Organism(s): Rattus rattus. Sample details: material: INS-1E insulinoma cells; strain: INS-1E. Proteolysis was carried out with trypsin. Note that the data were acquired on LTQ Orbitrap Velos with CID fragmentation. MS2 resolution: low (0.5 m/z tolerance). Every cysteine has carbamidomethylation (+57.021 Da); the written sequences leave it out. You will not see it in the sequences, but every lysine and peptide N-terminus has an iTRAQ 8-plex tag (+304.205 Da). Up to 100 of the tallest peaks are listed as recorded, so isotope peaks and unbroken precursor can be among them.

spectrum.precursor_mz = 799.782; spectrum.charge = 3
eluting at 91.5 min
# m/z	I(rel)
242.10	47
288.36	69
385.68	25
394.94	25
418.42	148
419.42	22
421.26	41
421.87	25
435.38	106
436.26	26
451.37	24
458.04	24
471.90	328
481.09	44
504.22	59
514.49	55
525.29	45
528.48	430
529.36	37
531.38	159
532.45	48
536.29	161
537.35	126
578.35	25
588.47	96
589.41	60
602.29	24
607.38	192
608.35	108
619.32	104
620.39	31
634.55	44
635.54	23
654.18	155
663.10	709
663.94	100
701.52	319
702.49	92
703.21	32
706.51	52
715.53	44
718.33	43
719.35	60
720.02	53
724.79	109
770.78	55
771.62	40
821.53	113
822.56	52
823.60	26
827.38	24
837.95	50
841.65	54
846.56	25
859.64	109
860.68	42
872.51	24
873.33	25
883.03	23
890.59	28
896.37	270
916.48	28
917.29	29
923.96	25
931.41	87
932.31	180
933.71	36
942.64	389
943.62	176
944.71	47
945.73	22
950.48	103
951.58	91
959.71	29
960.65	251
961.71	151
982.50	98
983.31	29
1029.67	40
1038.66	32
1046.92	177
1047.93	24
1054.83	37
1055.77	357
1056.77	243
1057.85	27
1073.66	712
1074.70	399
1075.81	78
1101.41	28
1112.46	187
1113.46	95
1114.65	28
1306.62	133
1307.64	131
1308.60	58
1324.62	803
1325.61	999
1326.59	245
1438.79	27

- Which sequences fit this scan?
  LIGLSATLPNYEDVATFLR
Assignment confidence: 99%

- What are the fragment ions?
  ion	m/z
y2	288.36
b1	418.42
b1 iso1	419.42
y3	435.38
y3 iso1	436.26
b2	531.38
b2 iso1	532.45
y4	536.29
b3	588.47
y5	607.38
y11 2+	663.10
b4	701.52
b4 iso1	702.49
y6	706.51
y12 2+	719.35
b11 2+	724.79
y7	821.53
y7 iso1	822.56
b6-H2O	841.65
b13 2+	846.56
b6	859.64
b6 iso1	860.68
b14 2+ or y16-H2O 2+	896.37
b15 2+	931.41
b7-H2O	942.64
b7-H2O iso1	943.62
y8	950.48
b7	960.65
b7 iso1	961.71
b17 2+	1055.77
b8	1073.66
b8 iso1	1074.70
b18 2+	1112.46
y11-H2O	1306.62
y11-H2O iso1	1307.64
y11	1324.62